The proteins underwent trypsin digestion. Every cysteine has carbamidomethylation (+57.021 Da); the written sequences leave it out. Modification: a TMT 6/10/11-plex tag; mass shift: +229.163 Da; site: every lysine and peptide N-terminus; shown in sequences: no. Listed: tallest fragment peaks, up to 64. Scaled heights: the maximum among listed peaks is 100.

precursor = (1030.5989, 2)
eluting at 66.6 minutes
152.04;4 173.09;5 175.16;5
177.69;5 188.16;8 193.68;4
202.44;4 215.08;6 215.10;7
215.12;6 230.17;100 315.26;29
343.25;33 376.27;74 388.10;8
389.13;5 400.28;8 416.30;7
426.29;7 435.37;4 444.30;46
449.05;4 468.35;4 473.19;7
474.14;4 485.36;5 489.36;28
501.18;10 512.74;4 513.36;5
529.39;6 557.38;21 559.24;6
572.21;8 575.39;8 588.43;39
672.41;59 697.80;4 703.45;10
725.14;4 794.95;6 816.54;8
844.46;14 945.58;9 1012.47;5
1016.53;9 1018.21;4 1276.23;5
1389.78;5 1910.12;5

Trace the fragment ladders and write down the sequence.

The precursor at m/z 1030.5989 with charge 2+ has a neutral mass of 2059.183 Da.

We read the y series from the C-terminus, starting from water plus a proton (19.018):
y1 376.27: +357.25 = K(+229.16)
y2 489.36: +113.09 = L/I
y3 588.43: +99.07 = V
y4 703.45: +115.02 = D
y5 816.54: +113.09 = L/I
y6 945.58: +129.04 = E
Remainder from the last y ion to MH+: 1114.61 = a gap, not read here

b ions: N-terminus first, starting mass one proton (1.007):
b1 343.25: +342.24 = L/I with the terminal +229.16
b2 444.30: +101.05 = T
b3 557.38: +113.08 = L/I
b4 672.41: +115.03 = a mass that would fit D
b6 844.46: +172.05 = a gap that fits D + G (order open)
b8 1016.53: +172.07 = a gap that fits A + T (order open)

Across the two ladders, b 1016.53 to the complement of y 945.58: 99.09 = V

Combined: LTL[115.03 Da][172.05 Da][172.07 Da]VELDVLK. These steps give only the mass of each gap. I and L are not distinguished.

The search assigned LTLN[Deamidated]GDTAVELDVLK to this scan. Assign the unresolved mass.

N[Deamidated] accounts for the 115.03 gap (calc. 115.027).
GD accounts for the 172.05 gap (calc. 172.048).
TA accounts for the 172.07 gap (calc. 172.085).
Calculated mass 2059.182 Da; observed 2059.183 Da.

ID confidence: very high
Fragment annotation:
- internal-TA, 173.09
- internal-DV, 215.10
- cleaved tag, 230.17
- a1, 315.26
- b1, 343.25
- y1, 376.27
- internal-N[Deamidated]GDT, 389.13
- a2, 416.30
- b2-18, 426.29
- b2, 444.30
- y2, 489.36
- a3, 529.39
- b3, 557.38
- y3, 588.43
- b4, 672.41
- y4, 703.45
- y5, 816.54
- b6, 844.46
- y6, 945.58
- b8, 1016.53